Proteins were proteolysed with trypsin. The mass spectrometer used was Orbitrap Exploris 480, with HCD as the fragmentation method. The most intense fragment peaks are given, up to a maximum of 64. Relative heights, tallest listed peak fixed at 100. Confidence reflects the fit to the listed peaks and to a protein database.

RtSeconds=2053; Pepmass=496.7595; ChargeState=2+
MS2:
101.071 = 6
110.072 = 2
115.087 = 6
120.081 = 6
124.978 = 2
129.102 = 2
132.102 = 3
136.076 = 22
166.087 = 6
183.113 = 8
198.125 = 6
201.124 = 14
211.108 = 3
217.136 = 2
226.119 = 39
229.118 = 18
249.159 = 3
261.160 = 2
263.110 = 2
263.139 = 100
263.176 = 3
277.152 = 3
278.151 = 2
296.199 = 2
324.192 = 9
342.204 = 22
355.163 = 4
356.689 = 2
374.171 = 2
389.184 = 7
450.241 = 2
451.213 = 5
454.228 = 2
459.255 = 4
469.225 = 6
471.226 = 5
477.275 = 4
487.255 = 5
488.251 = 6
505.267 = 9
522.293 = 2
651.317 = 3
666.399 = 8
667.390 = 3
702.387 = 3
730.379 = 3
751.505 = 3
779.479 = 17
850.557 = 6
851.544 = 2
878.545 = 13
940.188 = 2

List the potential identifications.
EVLYPQPF
P(correct): 0.98

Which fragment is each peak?
y1 = 166.09 | y2 = 263.14 | y4 = 488.25 | y5 = 651.32 | b2 = 229.12 | b3 = 342.20 | b4 = 505.27 | b6 = 730.38 | y3-NH3 = 374.17 | y4-NH3 = 471.23 | b2-H2O = 211.11 | b3-H2O = 324.19 | b4-H2O = 487.26 | a2 = 201.12 | a4 = 477.28 | a6 = 702.39 | int(PQ-CO) = 198.13 | int(PQ) = 226.12 | int(YPQ) = 389.18 | immonium Q = 101.07 | immonium F = 120.08 | immonium Y = 136.08

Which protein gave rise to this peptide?
Glutamate synthase domain-containing protein 2 (SAMN02745218_02263, A0A1M5BPT1, Desulfofundulus australicus), residues 52 to 59 (shared; other genes: 2).